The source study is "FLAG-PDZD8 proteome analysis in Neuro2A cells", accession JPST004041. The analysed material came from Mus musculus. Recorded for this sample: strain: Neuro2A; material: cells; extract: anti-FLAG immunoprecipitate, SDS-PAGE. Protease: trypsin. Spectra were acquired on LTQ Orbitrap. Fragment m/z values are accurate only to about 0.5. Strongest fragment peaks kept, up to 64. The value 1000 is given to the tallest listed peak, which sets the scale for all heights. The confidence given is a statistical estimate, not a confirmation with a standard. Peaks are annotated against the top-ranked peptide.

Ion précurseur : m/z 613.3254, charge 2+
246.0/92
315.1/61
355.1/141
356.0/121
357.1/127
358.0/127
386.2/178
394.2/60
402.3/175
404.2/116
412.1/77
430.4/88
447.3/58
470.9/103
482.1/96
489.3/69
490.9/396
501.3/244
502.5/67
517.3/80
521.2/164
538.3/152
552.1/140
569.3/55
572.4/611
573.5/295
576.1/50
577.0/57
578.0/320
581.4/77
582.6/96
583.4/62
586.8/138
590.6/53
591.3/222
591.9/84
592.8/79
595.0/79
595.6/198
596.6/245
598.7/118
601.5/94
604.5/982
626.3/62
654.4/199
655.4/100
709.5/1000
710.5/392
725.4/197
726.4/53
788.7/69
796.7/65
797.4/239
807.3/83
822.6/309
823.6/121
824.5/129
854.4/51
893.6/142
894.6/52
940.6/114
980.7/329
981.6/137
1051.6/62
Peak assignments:
ion	m/z
b2	246.0
b3-H2O	315.1
b4-H2O	386.2
y3	402.3
b4	404.2
y8++	447.3
a5	489.3
y9++	490.9
y4	501.3
y4 M+1	502.5
b5	517.3
y5	572.4
y5 M+1	573.5
y10++	578.0
precursor-H2O++	604.5
a6	626.3
b6	654.4
b6 M+1	655.4
y6	709.5
y6 M+1	710.5
b7	725.4
b7 M+1	726.4
y7	822.6
y7 M+1	823.6
b8	824.5
y8	893.6
y8 M+1	894.6
y9	980.7
y9 M+1	981.6
b10	1051.6
ID: AC[Propionamide]SAIHAVNLR
Est. probability: 90%
Formula: C51H88N18O15S
Precursor mass error: -2.8 ppm
Matched intensity: 65%
Backbone bonds with an ion: 9 of 10
Organism: Mus musculus
Precursor neutral mass: 1224.636 Da
Order not fixed by the main ion series: N9-L10